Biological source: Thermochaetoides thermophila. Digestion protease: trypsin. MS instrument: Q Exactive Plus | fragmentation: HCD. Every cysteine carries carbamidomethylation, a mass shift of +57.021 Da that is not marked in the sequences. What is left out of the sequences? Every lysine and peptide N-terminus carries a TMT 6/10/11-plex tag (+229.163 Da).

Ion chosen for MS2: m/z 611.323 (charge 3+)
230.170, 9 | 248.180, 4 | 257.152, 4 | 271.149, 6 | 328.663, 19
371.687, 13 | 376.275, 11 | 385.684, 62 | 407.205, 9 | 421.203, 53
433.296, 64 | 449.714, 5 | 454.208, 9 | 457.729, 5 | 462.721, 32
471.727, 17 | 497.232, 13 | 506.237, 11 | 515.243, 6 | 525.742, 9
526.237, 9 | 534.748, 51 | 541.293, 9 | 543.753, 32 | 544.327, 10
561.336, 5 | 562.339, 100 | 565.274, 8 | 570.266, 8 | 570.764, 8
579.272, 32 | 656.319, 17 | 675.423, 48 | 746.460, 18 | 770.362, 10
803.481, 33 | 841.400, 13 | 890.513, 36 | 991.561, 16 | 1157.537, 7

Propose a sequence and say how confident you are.
SSHDNATSGAIEGK
Confidence: very strong, 99%

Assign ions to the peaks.
| m/z | ion |
|---|---|
| 376.275 | y1 |
| 433.296 | y2 |
| 562.339 | y3 |
| 675.423 | y4 |
| 746.460 | y5 |
| 803.481 | y6 |
| 890.513 | y7 |
| 991.561 | y8 |
| 541.293 | b3 |
| 271.149 | b3 2+ |
| 656.319 | b4 |
| 328.663 | b4 2+ |
| 770.362 | b5 |
| 385.684 | b5 2+ |
| 841.400 | b6 |
| 421.203 | b6 2+ |
| 471.727 | b7 2+ |
| 515.243 | b8 2+ |
| 543.753 | b9 2+ |
| 1157.537 | b10 |
| 579.272 | b10 2+ |
| 544.327 | y3-H2O |
| 462.721 | b7-H2O 2+ |
| 506.237 | b8-H2O 2+ |
| 534.748 | b9-H2O 2+ |
| 570.266 | b10-H2O 2+ |
| 570.764 | b10-NH3 2+ |
| 230.170 | tag ion |

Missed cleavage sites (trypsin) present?
The peptide contains none.

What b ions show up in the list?
b3, b4, b5, b6, b7, b8, b9 and b10.